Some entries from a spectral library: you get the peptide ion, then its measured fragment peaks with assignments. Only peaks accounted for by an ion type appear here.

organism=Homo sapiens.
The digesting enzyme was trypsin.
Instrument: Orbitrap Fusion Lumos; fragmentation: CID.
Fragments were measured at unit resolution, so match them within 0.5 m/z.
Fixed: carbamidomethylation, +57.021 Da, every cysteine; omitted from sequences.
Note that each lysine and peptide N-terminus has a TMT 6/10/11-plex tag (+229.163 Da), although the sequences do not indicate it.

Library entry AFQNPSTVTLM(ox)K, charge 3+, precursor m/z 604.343
m/z=376.29 height=28 id=y1
m/z=377.26 height=7 id=y1 isotope
m/z=418.76 height=4 id=y5^2
m/z=505.33 height=6 id=y2-18
m/z=523.41 height=88 id=y2
m/z=528.78 height=32 id=b8-18^2
m/z=537.78 height=9 id=b8^2
m/z=561.34 height=6 id=y8^2
m/z=579.33 height=33 id=b9-18^2
m/z=588.35 height=28 id=b9^2
m/z=636.03 height=100 id=b10-18^2
m/z=690.40 height=7 id=b4
m/z=718.44 height=17 id=b11^2
m/z=737.44 height=18 id=y4
m/z=1074.54 height=6 id=b8
Conf.: confident

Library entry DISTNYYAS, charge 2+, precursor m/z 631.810
m/z=322.17 height=5 id=y3-18
m/z=340.13 height=8 id=y3
m/z=458.33 height=5 id=b2
m/z=622.84 height=100 id=p-18^2
m/z=700.27 height=3 id=y6-18
m/z=760.37 height=10 id=b5
m/z=923.48 height=49 id=b6
m/z=1086.55 height=25 id=b7
Conf.: confident

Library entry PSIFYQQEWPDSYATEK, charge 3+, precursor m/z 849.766
m/z=376.28 height=21 id=y1
m/z=505.35 height=23 id=y2
m/z=527.34 height=10 id=b3
m/z=561.37 height=17 id=y8-18^2
m/z=570.36 height=66 id=y8^2
m/z=606.41 height=42 id=y3
m/z=607.42 height=3 id=y3 isotope
m/z=611.87 height=46 id=b8^2
m/z=654.48 height=7 id=y9-18^2
m/z=659.39 height=8 id=y4-18
m/z=663.44 height=36 id=y9^2
m/z=674.39 height=14 id=b4
m/z=677.41 height=47 id=y4
m/z=704.88 height=45 id=b9^2
m/z=727.94 height=6 id=y10^2
m/z=753.42 height=4 id=b10^2
m/z=791.89 height=6 id=y11^2
m/z=810.97 height=3 id=b11^2
m/z=840.62 height=12 id=y5
m/z=926.85 height=24 id=b13-18^2
m/z=927.47 height=17 id=y6
m/z=936.12 height=9 id=b13^2
m/z=965.49 height=22 id=b6
m/z=966.52 height=4 id=b6 isotope
m/z=971.54 height=30 id=b14^2
m/z=1013.09 height=4 id=b15-18^2
m/z=1022.03 height=16 id=b15^2
m/z=1042.59 height=6 id=y7
m/z=1086.54 height=8 id=b16^2
m/z=1093.59 height=13 id=b7
m/z=1121.55 height=20 id=y8-18
m/z=1139.58 height=100 id=y8
m/z=1140.55 height=17 id=y8 isotope
m/z=1222.61 height=69 id=b8
m/z=1223.58 height=12 id=b8 isotope
m/z=1325.62 height=8 id=y9
m/z=1408.67 height=95 id=b9
m/z=1409.64 height=17 id=b9 isotope
Conf.: confident

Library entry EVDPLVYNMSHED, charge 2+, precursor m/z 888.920
m/z=359.20 height=8 id=b1
m/z=400.14 height=11 id=y3
m/z=458.25 height=8 id=b2
m/z=487.17 height=11 id=y4
m/z=573.31 height=100 id=b3
m/z=618.18 height=8 id=y5
m/z=732.22 height=14 id=y6
m/z=757.90 height=17 id=b11^2
m/z=783.45 height=22 id=b5
m/z=822.41 height=94 id=b12^2
m/z=854.47 height=19 id=a6
m/z=877.29 height=6 id=y7-18
m/z=879.80 height=12 id=p-18^2
m/z=882.48 height=7 id=b6
m/z=895.25 height=5 id=y7
m/z=994.39 height=5 id=y8
m/z=1045.59 height=21 id=b7
m/z=1159.58 height=23 id=b8
m/z=1186.47 height=5 id=y10-18
m/z=1204.53 height=79 id=y10
m/z=1205.49 height=8 id=y10 isotope
m/z=1290.63 height=32 id=b9
m/z=1319.65 height=7 id=y11
m/z=1359.60 height=9 id=b10-18
m/z=1377.69 height=38 id=b10
m/z=1418.50 height=5 id=y12
Conf.: confident